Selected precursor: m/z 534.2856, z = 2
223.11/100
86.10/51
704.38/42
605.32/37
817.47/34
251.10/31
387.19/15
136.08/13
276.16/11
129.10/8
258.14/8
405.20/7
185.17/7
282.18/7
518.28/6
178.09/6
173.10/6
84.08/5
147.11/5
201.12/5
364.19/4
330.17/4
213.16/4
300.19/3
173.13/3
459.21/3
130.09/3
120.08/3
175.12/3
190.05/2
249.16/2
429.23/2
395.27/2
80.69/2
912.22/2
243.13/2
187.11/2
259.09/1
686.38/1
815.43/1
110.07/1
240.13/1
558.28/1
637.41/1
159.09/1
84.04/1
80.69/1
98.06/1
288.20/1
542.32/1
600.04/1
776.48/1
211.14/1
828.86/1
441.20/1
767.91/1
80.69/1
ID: SYIVSIEEK
Conf.: 0.99
Formula: C48H78N10O17 | Calculated monoisotopic mass: 1066.5546 Da | Intensity explained: 90% | Cleavages seen: 7 of 8 | Species: Schistosoma mansoni | Neutral mass: 1066.557 Da
Fragment assignments:
  84.04 immonium E-18
  84.08 immonium K-17
  86.10 immonium L/I
  129.10 y1-18
  130.09 y1-17
  136.08 immonium Y
  147.11 y1
  173.13 int. SI-28
  185.17 int. IV-28
  187.11 int. VS
  201.12 int. SI
  213.16 int. IV
  223.11 a2
  243.13 int. IE
  251.10 b2
  258.14 y2-18
  259.09 int. EE
  276.16 y2
  282.18 int. IVS-18
  300.19 int. IVS
  330.17 int. SIE
  364.19 b3
  387.19 y3-18
  405.20 y3
  429.23 int. VSIE
  459.21 int. SIEE
  518.28 y4
  605.32 y5
  686.38 y6-18
  704.38 y6
  817.47 y7

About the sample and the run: The sample material stems from Schistosoma mansoni. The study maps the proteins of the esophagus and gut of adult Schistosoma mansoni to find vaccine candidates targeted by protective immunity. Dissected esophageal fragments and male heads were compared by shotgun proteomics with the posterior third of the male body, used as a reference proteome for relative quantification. The sample: material: esophageal fragment; time: adult, 45 days after mouse infection. Proteins were digested with trypsin.